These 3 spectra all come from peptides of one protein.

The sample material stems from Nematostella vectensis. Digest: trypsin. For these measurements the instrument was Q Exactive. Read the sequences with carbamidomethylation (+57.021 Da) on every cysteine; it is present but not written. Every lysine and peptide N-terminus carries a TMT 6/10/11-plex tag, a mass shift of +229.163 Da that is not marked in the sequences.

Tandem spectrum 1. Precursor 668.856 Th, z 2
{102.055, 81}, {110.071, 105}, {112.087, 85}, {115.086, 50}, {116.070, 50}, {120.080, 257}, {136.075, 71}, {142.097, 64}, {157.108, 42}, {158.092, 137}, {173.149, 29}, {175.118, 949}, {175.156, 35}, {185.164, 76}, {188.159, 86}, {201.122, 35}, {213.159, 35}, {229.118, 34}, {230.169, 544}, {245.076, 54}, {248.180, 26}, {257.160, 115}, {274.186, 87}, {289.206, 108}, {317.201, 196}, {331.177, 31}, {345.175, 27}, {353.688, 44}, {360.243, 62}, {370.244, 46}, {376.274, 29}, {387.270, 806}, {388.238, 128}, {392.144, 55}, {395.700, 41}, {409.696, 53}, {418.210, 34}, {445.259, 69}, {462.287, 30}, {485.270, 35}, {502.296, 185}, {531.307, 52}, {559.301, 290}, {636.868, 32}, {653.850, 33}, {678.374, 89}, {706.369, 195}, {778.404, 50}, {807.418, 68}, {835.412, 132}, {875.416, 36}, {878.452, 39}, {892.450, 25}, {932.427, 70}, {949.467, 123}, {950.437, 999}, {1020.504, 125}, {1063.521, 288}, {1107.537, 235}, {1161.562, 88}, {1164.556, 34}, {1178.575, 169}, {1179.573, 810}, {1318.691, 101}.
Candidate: SAGNFEDLVR
Probability correct: 0.99
Interpreted peaks: 950.437 -> b7, 175.118 -> y1, 387.270 -> y3, 230.169 -> tag ion, 559.301 -> b4, 1063.521 -> b8, 120.080 -> immonium F, 317.201 -> b1, 706.369 -> b5, 502.296 -> y4, 158.092 -> y1-NH3, 835.412 -> b6, 388.238 -> b2, 1020.504 -> y9, 949.467 -> y8, 257.160 -> y2-NH3, 289.206 -> a1, 678.374 -> a5, 274.186 -> y2, 112.087 -> immonium R-NH3, 102.055 -> immonium E, 185.164 -> internal LV-CO, 932.427 -> b7-H2O, 445.259 -> b3, 807.418 -> a6, 360.243 -> a2, 392.144 -> internal FED, 245.076 -> internal ED, 531.307 -> a4, 778.404 -> y6, 370.244 -> y3-NH3, 157.108 -> y1-H2O, 875.416 -> y7-NH3, 201.122 -> internal DL-CO, 213.159 -> internal LV, 485.270 -> y4-NH3, 229.118 -> internal DL, 892.450 -> y7

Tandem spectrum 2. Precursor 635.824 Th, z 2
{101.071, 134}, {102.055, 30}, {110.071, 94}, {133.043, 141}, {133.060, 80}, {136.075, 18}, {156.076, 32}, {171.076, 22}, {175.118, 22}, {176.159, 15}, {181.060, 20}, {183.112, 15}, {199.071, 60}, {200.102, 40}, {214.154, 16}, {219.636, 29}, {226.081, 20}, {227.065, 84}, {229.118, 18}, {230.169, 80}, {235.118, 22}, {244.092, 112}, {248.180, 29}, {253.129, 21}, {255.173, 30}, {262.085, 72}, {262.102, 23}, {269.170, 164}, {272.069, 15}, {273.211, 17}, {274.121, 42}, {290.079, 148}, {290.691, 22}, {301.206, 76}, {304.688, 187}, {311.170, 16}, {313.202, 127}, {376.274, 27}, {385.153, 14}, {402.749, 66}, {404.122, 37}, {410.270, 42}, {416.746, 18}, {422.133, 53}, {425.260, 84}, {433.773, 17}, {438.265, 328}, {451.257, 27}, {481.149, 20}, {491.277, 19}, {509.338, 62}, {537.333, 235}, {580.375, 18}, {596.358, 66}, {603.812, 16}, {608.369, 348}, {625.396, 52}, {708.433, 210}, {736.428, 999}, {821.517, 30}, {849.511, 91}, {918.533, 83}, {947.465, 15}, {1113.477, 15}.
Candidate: AHVAQLCEN
Probability correct: 0.99
Interpreted peaks: 736.428 -> b5, 608.369 -> b4, 438.265 -> b2, 537.333 -> b3, 708.433 -> a5, 304.688 -> b4^2+, 290.079 -> internal CE, 133.043 -> immonium C(cam), 101.071 -> immonium Q, 244.092 -> y2-H2O, 110.071 -> immonium H, 849.511 -> b6, 425.260 -> b6^2+, 133.060 -> y1, 230.169 -> tag ion, 301.206 -> b1, 262.085 -> internal CE-CO, 509.338 -> a3, 422.133 -> y3, 410.270 -> a2, 274.121 -> internal LC, 200.102 -> internal AQ, 404.122 -> y3-H2O, 102.055 -> immonium E, 821.517 -> a6, 262.102 -> y2, 580.375 -> a4, 416.746 -> b6-NH3^2+, 273.211 -> a1, 272.069 -> internal CE-H2O

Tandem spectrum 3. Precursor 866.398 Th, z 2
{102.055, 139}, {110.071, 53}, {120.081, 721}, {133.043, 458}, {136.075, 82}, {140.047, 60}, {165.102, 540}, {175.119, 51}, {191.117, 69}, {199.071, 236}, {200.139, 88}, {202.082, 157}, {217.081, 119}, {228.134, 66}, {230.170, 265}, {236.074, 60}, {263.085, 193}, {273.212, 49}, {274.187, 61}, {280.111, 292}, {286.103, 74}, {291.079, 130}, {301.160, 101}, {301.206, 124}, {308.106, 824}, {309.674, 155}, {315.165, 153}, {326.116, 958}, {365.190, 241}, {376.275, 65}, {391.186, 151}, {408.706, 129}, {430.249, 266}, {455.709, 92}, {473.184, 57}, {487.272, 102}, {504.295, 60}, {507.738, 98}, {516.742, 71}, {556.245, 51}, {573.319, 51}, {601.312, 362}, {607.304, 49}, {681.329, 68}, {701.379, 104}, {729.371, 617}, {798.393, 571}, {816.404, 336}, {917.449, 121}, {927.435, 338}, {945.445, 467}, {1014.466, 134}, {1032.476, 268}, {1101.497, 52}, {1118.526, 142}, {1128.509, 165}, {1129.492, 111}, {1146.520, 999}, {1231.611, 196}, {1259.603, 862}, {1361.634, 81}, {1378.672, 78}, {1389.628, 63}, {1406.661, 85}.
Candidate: AEGNQSESNLFCF
Probability correct: 0.99
Interpreted peaks: 1146.520 -> b9, 326.116 -> y2, 1259.603 -> b10, 308.106 -> y2-H2O, 120.081 -> immonium F, 729.371 -> b5, 798.393 -> b6-H2O, 945.445 -> b7, 133.043 -> immonium C(cam), 601.312 -> b4, 927.435 -> b7-H2O, 816.404 -> b6, 1032.476 -> b8, 430.249 -> b2, 230.170 -> tag ion, 199.071 -> internal SE-H2O, 1231.611 -> a10, 1128.509 -> b9-H2O, 202.082 -> internal SN, 315.165 -> internal SNL, 1118.526 -> a9, 102.055 -> immonium E, 1014.466 -> b8-H2O, 301.206 -> b1, 917.449 -> a7, 217.081 -> internal SE, 1129.492 -> b9-NH3, 701.379 -> a5, 487.272 -> b3, 200.139 -> internal NL-CO, 1406.661 -> b11, 1378.672 -> a11, 228.134 -> internal NL, 473.184 -> y3, 573.319 -> a4, 273.212 -> a1

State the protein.
Clathrin heavy chain (NEMVEDRAFT_v1g163153, A7RVC0).